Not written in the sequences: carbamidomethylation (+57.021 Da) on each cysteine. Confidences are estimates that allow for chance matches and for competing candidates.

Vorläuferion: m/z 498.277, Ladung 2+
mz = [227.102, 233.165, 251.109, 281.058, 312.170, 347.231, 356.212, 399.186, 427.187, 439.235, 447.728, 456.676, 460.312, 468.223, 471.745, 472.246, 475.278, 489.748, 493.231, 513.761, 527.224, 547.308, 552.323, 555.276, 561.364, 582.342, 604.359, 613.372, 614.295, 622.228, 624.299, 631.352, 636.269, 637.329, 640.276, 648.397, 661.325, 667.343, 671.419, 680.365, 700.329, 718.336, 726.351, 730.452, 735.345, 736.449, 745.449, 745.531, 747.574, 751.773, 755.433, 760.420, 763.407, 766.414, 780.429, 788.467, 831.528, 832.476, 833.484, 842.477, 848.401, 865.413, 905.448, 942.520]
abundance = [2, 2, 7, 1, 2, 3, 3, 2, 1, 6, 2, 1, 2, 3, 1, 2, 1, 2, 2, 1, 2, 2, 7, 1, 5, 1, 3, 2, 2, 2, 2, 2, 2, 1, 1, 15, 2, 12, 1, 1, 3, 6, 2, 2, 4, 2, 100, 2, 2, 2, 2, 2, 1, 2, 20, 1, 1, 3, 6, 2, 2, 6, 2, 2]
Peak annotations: 347.231 (y3+ +SLK), 460.312 (y4+ +L), 561.364 (y5+ +T), 648.397 (y6+ +S), 745.449 (y7+ +P), 832.476 (y8+ +S)
Putative peptide: YSPSTLSLK
Reliability: firm
Mods: none; Monoisotopic mass: 994.5335 Da; Share of listed intensity explained: 44%; Bonds covered: 6 of 8; Neutral mass: 994.539 Da

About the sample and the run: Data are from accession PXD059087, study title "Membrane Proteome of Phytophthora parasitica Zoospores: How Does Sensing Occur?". Sample from Phytophthora nicotianae. Sample conditions: material: zoospore flagella membrane fraction; time: zoospore stage; medium: V8 liquid medium, then 2% water agar for 7 days, zoospores released in water; extract: membrane-enriched (Mem-PER), SDS-PAGE gel band in-gel tryptic digest. Enzyme: trypsin. Spectra were acquired on timsTOF Pro.